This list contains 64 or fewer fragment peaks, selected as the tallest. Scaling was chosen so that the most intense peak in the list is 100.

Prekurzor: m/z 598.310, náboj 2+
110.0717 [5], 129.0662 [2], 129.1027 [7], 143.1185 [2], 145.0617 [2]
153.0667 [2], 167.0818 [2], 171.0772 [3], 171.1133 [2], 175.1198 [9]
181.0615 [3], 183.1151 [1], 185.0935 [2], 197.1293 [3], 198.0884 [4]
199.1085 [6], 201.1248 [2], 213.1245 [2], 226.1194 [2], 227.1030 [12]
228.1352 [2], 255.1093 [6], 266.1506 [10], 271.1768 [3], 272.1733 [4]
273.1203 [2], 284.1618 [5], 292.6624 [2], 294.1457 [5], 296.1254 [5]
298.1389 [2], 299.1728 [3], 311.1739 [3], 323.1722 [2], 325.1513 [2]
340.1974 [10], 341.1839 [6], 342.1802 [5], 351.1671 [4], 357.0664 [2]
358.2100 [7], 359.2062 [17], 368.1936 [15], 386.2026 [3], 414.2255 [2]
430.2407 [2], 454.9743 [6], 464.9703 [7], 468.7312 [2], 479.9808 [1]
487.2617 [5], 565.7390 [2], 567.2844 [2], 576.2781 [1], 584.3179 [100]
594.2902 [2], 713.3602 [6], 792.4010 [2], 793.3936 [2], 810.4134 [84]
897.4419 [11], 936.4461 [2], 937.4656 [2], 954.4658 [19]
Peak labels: 175.1198 y1 | 359.2062 y3 | 430.2407 y4 | 487.2617 y5 | 584.3179 y6 | 292.6624 y6^2 | 713.3602 y7 | 810.4134 y8 | 897.4419 y9 | 954.4658 y10 | 129.0662 b2 | 299.1728 b4 | 386.2026 b5 | 342.1802 y3-17 | 567.2844 y6-17 | 792.4010 y8-18 | 793.3936 y8-17 | 468.7312 y10-18^2 | 368.1936 b5-18 | 594.2902 b7-18 | 271.1768 a4 | 358.2100 a5 | 143.1185 int GL-28 | 145.0617 int GS | 167.0818 int SP-18 | 171.1133 int GL | 185.0935 int SP | 199.1085 int PE-28 | 226.1194 int PGA | 227.1030 int PE | 228.1352 int GLG | 323.1722 int PGAP
Sequence: AGLGSPEPGAPSR
Chance of being right: 0.99
Mods: none
Chemical formula: C50H82N16O18
Calculated mass: 1194.5993 Da
Protein match: Erythroferrone (ERFE, Q4G0M1)
Organism: Homo sapiens
Stretches of unproven order: A1-G2, P11-S12

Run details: The sample originates from Homo sapiens. Fragment ions were generated by HCD.